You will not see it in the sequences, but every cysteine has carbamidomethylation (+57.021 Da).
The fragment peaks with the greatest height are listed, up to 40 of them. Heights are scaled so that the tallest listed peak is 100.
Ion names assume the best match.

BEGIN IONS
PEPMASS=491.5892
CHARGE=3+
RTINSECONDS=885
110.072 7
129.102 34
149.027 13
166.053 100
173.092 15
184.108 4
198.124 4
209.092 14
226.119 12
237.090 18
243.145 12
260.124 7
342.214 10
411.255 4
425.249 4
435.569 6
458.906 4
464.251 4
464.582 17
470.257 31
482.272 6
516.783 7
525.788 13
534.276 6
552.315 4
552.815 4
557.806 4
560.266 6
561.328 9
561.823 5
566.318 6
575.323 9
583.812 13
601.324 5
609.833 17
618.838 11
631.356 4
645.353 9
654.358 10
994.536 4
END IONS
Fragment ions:
166.053  y1
237.090  y2
243.145  b2
342.214  b3
425.249  b7++
482.272  b8++
525.788  b9++
575.323  b10++
618.838  b11++
654.358  b12++
173.092  y2-CH4SO
260.124  y3-CH4SO
560.266  y6-CH4SO
226.119  b2-NH3
516.783  b9-H2O++
566.318  b10-H2O++
609.833  b11-H2O++
645.353  b12-H2O++
470.257  precursor-CH4SO+++
110.072  H immonium
Potential peptides: {"NKVKEHINSVSAM(ox)": "99%"}
Mods: oxidation on M13
Molecular formula: C61H105N19O21S
Calculated monoisotopic mass: 1471.7453 Da
Mass error: +0.3 ppm
Explained intensity: 66%
Bond coverage: 8 of 12
Protein: Cytoplasmic dynein 1 heavy chain 1 (DYNC1H1, Q14204)
Precursor neutral mass: 1471.746 Da
Cleavage: one end was not made by the enzyme

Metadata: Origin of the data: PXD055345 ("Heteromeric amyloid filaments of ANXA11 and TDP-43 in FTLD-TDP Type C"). The sample was taken from Homo sapiens. Conditions of this sample: material: prefrontal cortex, sarkosyl-insoluble filament extract; clinical group: FTLD-TDP type C; extract: sarkosyl-insoluble, chymotrypsin digest; fraction: 3. Proteins were subjected to digestion with chymotrypsin. Run on Q Exactive Plus, fragmented with HCD.